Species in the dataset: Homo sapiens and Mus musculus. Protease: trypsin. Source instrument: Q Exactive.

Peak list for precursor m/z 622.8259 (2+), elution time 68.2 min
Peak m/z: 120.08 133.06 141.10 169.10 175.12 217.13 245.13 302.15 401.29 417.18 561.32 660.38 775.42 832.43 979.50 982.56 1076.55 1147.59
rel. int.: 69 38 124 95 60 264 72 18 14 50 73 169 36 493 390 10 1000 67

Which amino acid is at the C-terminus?
R, that is, arginine.

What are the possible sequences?
PAPFGDVC(cam)LLR (very high, 99%)

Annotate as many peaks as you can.
141.10 (a2) | 169.10 (b2) | 175.12 (y1) | 217.13 (PF-28 internal) | 245.13 (PF internal) | 302.15 (PFG internal) | 401.29 (y3) | 417.18 (PFGD internal) | 561.32 (y4) | 660.38 (y5) | 775.42 (y6) | 832.43 (y7) | 979.50 (y8) | 1076.55 (y9) | 1147.59 (y10)

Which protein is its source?
Centrosomal protein of 85 kDa (CEP85, Q6P2H3, Homo sapiens), residues 373 to 383; it is shared, with other genes numbering 1.

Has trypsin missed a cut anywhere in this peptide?
Count: 0.

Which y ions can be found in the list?
y1, y3, y4, y5, y6, y7, y8, y9 and y10.